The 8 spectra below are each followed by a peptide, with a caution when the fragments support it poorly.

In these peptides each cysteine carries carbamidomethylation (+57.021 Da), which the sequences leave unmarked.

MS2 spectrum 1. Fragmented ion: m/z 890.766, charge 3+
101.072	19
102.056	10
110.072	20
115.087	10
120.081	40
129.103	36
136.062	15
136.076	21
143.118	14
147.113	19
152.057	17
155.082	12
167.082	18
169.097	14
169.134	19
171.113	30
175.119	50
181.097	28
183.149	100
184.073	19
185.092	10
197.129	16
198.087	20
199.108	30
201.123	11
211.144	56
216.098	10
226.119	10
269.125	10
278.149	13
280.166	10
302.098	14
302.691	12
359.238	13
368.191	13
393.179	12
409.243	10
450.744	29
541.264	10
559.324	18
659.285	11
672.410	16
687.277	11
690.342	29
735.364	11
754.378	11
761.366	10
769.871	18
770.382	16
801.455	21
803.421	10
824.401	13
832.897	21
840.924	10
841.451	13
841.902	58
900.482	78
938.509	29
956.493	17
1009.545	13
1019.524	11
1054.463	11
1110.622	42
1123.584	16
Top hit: GLQS[+79.9663]PPES[+79.9663]PVPTPLPLPLSQDNVK, probability 50%; else GLQS[+79.9663]PPESPVPT[+79.9663]PLPLPLSQDNVK, probability 30%; else GLQSPPES[+79.9663]PVPT[+79.9663]PLPLPLSQDNVK, probability 10%
The fragments leave the site open.
Annotation (first sequence): 101.07 imm. Q | 102.06 imm. E | 129.10 y1-H2O | 143.12 a2 | 147.11 y1 | 171.11 b2 | 368.19 b4-H3PO4 | 409.24 int PTPL | 450.74 y8++ | 541.26 int PLSQD | 687.28 int PPES[+79.9663]PV | 690.34 y6 | 803.42 y7 | 900.48 y8 | 1054.46 b10-H3PO4 | 1110.62 y10

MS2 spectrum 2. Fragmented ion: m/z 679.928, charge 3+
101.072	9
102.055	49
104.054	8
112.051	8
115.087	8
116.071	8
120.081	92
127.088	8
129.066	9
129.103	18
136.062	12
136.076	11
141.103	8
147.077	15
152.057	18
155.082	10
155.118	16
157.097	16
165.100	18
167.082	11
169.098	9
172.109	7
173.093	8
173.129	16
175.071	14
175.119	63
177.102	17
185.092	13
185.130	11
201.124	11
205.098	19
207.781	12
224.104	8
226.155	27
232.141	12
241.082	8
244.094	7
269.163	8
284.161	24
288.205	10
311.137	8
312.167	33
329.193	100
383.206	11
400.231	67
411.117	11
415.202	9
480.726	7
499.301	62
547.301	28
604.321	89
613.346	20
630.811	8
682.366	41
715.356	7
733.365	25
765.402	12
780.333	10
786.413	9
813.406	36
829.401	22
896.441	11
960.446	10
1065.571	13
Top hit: SSSGPSFES[+79.9663]DDEEGFAPGR, probability 40%; else SSSGPS[+79.9663]FESDDEEGFAPGR, probability 25%; else SSS[+79.9663]GPSFESDDEEGFAPGR, probability 20%
The fragments leave the site open.
Annotation (first sequence): 102.06 imm. E | 120.08 imm. F | 127.09 int GP-CO | 141.10 int AP-CO | 147.08 a2 | 155.08 int GP | 157.10 int PS-CO | 165.10 y3++ | 167.08 int PS-H2O | 169.10 int AP | 175.07 b2 | 175.12 y1 | 177.10 int GF-CO | 185.09 int PS | 205.10 int GF | 232.14 y2 | 244.09 b3-H2O | 312.17 y3-NH3 | 329.19 y3 | 383.21 y4-NH3 | 400.23 y4 | 547.30 y5 | 604.32 y6 | 715.36 y7-H2O | 733.37 y7

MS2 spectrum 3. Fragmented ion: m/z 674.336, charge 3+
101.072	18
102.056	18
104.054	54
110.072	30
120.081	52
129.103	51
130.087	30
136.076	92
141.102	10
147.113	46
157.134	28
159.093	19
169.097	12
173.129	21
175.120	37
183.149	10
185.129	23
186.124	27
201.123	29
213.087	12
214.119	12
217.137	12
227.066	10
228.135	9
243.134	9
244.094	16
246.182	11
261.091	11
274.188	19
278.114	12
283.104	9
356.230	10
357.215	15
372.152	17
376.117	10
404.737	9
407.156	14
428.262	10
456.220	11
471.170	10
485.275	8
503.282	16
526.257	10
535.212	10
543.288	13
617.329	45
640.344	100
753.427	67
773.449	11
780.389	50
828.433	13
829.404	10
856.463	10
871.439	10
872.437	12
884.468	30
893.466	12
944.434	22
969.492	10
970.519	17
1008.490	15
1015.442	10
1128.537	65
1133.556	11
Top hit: LASRPDIMEDLYNEQVK, probability 99%
Explained intensity: 64%; Backbone bonds with an ion: 11 of 16; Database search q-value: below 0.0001
Annotation: 101.07 imm. Q | 102.06 imm. E | 104.05 imm. M | 129.10 y1-H2O | 130.09 y1-NH3 | 136.08 imm. Y | 147.11 y1 | 157.13 a2 | 185.13 b2 | 213.09 int PD | 228.14 int QV | 244.09 int NE | 246.18 y2 | 261.09 int ME | 278.11 int YN | 356.23 y3-H2O | 357.22 y3-NH3 | 372.15 int NEQ | 376.12 int MED | 407.16 int YNE | 428.26 b4 | 456.22 int SRPD | 485.28 y4-H2O | 503.28 y4 | 535.21 int YNEQ | 617.33 y5 | 640.34 b6 | 753.43 b7 | 780.39 y6 | 884.47 b8 | 893.47 y7 | 1128.54 b10

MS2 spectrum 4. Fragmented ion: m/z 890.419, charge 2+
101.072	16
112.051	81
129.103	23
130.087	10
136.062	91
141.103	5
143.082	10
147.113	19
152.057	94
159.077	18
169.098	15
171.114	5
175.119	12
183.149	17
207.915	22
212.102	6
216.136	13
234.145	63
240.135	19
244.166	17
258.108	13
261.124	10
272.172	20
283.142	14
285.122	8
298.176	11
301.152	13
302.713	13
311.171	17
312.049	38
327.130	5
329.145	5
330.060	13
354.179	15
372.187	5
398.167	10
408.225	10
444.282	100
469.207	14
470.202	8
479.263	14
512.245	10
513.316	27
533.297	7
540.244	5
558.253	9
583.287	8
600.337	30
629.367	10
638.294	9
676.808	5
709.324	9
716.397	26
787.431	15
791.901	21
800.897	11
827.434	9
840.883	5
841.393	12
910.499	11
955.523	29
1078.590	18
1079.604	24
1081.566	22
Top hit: SGIGTGQGS[+79.9663]PAASGQPISK, probability 85%
Explained intensity: 33%; Backbone bonds with an ion: 7 of 18
Annotation: 101.07 imm. Q | 129.10 y1-H2O | 130.09 y1-NH3 | 147.11 y1 | 216.14 y2-H2O | 234.15 y2 | 240.14 b3-H2O | 283.14 int GQP | 298.18 int PIS | 444.28 y4 | 512.25 int PAASGQ | 583.29 b7-H2O | 629.37 y6 | 716.40 y7 | 787.43 y8 | 955.52 y10 | 1081.57 y12-H3PO4

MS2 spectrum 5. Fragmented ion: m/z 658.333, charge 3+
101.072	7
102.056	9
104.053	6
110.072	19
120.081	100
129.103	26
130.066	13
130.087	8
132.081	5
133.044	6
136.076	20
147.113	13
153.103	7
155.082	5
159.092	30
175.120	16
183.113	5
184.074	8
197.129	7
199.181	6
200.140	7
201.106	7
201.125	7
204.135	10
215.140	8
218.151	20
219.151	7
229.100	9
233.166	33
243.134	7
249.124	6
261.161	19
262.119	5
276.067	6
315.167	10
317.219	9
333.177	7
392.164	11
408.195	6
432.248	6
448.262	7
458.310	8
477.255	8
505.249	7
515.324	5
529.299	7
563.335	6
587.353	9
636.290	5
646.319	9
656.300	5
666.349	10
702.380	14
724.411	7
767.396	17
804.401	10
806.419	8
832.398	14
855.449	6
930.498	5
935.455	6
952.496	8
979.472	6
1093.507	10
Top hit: SDRVTSWFNITSFVEGK, probability 99%
Explained intensity: 42%; Backbone bonds with an ion: 10 of 16; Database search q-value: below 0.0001
Annotation: 102.06 imm. E | 120.08 imm. F | 129.10 y1-H2O | 130.09 y1-NH3 | 147.11 y1 | 159.09 imm. W | 204.14 y2 | 315.17 y3-H2O | 333.18 y3 | 408.20 b7-NH3++ | 432.25 y4 | 646.32 b6 | 666.35 y6 | 767.40 y7 | 804.40 a7 | 832.40 b7 | 979.47 b8 | 1093.51 b9

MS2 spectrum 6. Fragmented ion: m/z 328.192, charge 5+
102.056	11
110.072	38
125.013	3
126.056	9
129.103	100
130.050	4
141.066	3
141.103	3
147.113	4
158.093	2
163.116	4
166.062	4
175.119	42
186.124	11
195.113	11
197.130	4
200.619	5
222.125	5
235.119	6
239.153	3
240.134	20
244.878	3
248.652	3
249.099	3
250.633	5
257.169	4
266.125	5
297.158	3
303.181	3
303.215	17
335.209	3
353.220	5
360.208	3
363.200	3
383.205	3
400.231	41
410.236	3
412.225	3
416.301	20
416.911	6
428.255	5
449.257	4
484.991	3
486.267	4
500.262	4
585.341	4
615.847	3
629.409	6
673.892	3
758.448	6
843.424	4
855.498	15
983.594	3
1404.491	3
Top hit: PPPPHQKPENVLKR, probability 99%
Explained intensity: 39%; Backbone bonds with an ion: 10 of 13; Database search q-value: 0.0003
Annotation: 102.06 imm. E | 110.07 imm. H | 158.09 y1-NH3 | 175.12 y1 | 195.11 b2 | 303.22 y2 | 383.21 b7-NH3++ | 416.30 y3 | 416.91 y10+++ | 428.26 y7++ | 449.26 y11+++ | 615.85 y10-H2O++ | 629.41 y5 | 758.45 y6 | 855.50 y7 | 983.59 y8

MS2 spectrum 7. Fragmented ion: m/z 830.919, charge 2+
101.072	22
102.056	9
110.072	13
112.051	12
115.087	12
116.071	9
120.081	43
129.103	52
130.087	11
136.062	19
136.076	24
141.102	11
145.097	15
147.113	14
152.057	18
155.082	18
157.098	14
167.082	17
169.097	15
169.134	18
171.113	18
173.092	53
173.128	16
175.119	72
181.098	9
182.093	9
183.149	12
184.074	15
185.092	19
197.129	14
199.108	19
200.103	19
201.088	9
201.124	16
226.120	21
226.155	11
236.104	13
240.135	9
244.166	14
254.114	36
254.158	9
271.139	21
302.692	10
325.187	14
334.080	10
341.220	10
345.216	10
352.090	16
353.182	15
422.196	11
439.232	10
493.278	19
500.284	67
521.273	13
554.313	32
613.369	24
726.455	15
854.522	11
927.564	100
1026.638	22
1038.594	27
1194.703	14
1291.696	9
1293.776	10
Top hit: TAVPSS[+79.9663]PSQLLPLDR, probability 90%; else TAVPS[+79.9663]SPSQLLPLDR, probability 10%
The fragments leave the site open.
Explained intensity: 32%; Backbone bonds with an ion: 7 of 14
Annotation (first sequence): 101.07 imm. Q | 145.10 a2 | 155.08 b2-H2O | 173.09 b2 | 175.12 y1 | 244.17 a3 | 334.08 int PSS[+79.9663]-H2O | 352.09 int PSS[+79.9663] | 500.28 y4 | 554.31 y10-H3PO4++ | 613.37 y5 | 726.46 y6 | 854.52 y7 | 1038.59 y9 | 1291.70 y12-H3PO4

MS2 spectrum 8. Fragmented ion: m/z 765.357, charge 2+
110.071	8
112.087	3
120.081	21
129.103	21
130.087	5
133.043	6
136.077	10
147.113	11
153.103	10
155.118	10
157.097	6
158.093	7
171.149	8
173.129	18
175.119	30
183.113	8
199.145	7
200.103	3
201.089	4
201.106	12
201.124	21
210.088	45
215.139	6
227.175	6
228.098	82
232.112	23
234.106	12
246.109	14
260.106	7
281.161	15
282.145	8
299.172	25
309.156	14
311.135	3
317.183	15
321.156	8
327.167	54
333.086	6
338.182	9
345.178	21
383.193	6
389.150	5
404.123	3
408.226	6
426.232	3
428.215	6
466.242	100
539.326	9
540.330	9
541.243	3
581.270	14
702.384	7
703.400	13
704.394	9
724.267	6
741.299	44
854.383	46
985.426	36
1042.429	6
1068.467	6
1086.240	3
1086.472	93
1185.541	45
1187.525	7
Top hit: GSTVVTMLCDGAYR, probability 99%
Explained intensity: 67%; Backbone bonds with an ion: 10 of 13; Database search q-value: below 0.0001
Annotation: 112.09 imm. R-NH3 | 133.04 imm. C(cam) | 136.08 imm. Y | 158.09 y1-NH3 | 171.15 int VV-CO | 173.13 int TV-CO | 175.12 y1 | 183.11 int TV-H2O | 199.15 int VV | 201.12 int TV | 228.10 b3-H2O | 246.11 b3 | 317.18 a4 | 321.16 y2-NH3 | 327.17 b4-H2O | 333.09 int CDG | 338.18 y2 | 345.18 b4 | 389.15 int LCD | 404.12 int CDGA | 426.23 b5-H2O | 466.24 y4 | 581.27 y5 | 724.27 y6-NH3 | 741.30 y6 | 854.38 y7 | 985.43 y8 | 1068.47 y9-H2O | 1086.47 y9 | 1185.54 y10

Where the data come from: In terms of species, the sample is from Neurospora crassa. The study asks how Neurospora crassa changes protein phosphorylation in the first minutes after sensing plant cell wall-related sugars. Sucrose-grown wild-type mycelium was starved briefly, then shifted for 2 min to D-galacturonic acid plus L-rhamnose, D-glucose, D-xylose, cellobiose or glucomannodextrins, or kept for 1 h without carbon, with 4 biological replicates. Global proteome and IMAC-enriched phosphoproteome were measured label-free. Digestion protease: trypsin. Analysis was carried out on Q Exactive.